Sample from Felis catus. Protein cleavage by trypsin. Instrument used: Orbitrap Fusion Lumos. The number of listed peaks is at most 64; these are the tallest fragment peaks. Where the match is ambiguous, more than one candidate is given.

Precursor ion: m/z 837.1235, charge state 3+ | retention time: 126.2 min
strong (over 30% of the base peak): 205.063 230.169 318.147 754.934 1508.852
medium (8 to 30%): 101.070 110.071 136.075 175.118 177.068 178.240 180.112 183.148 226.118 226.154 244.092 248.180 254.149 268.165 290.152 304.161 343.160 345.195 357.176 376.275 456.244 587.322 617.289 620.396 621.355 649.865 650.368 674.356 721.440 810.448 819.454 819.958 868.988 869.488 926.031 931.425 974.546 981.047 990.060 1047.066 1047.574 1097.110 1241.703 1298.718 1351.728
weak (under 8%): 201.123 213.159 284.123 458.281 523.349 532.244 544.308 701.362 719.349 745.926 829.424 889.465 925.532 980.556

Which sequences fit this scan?
1. M(+15.99)GLVDQLVEPLGPGLK(+229.16)PSEER (secure, 99%)

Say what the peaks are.
imm Q 101.070; y1 175.118; a2 177.068; b2 205.063; internal-LV 213.159; cleaved tag 230.169; internal-DQ 244.092; b3-CH4SO 254.149; internal-PLG 268.165; a3 290.152; y2 304.161; b3 318.147; internal-VDQ 343.160; internal-DQL 357.176; internal-LVDQ 456.244; b5 532.244; y5 617.289; y9 2+ 621.355; y10 2+ 649.865; y10 2+ isotope 650.368; y12-H2O 2+ 745.926; y12 2+ 754.934; y13-H2O 2+ 810.448; y13 2+ 819.454; y13 2+ isotope 819.958; y14 2+ 868.988; y14 2+ isotope 869.488; y15 2+ 925.532; y15 2+ isotope 926.031; y6 974.546; y16-H2O 2+ 980.556; y16-NH3 2+ 981.047; y17 2+ 1047.066; y17 2+ isotope 1047.574; y9 1241.703; y10 1298.718; y12 1508.852

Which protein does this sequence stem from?
enoyl-CoA hydratase (HADHA, A0ABI7XMS2), residues 215 to 235.

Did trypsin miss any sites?
None.

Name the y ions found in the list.
y1, y2, y5, y6, y9, y10, y12, y13, y14, y15 and y17.

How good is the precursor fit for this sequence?
The expected m/z is 837.1226, making the error +1.0 ppm.